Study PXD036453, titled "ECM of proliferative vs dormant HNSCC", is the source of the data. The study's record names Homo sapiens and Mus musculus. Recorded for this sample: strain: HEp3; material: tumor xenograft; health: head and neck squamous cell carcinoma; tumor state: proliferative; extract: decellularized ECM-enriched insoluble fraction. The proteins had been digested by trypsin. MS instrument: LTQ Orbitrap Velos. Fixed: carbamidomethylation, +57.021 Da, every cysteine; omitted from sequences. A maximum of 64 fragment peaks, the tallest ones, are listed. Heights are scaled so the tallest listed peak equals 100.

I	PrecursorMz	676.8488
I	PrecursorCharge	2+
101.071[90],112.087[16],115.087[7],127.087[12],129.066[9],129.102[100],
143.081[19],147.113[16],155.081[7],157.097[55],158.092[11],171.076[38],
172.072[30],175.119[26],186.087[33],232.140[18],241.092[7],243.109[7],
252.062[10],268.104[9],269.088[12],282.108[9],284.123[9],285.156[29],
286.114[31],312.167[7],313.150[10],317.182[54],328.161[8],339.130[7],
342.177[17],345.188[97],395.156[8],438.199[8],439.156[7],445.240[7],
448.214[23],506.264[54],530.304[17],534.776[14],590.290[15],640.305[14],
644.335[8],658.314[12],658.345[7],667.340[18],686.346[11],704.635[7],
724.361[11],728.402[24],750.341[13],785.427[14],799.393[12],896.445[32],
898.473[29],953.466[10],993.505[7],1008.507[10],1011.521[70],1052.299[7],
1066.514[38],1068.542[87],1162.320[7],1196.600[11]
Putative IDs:
- GVQGP[+15.9949]P[+15.9949]GPTGKP[+15.9949]GR: 0.90
Chemical formula: C56H93N19O20; Calculated monoisotopic mass: 1351.6844 Da; Precursor error: -1.0 ppm; Intensity explained: 67%; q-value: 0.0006; Protein's organism: Mus musculus; Order taken from the database: G1-V2, P8-T9, G10-K11
Labelled peaks: 129.102 [a2], 345.188 [y3], 101.071 [Imm-Q], 1068.542 [y11], 1011.521 [y10], 157.097 [b2], 506.264 [y10++], 171.076 [int(GP[+15.9949])], 186.087 [int(QG)], 898.473 [y9], 285.156 [b3], 175.119 [y1], 728.402 [y7], 143.081 [int(GP[+15.9949]-CO)], 232.140 [y2], 342.177 [b4], 530.304 [y5], 112.087 [Imm-R-NH3], 590.290 [y12-NH3++], 785.427 [y8], 534.776 [y11++], 127.087 [int(GP-CO)], 158.092 [y1-NH3], 1196.600 [y12], 1008.507 [b11], 313.150 [int(GPTG)], 284.123 [int(GP[+15.9949]P[+15.9949])], 328.161 [y3-NH3], 438.199 [b5-NH3], 155.081 [int(GP)], 993.505 [y10-H2O]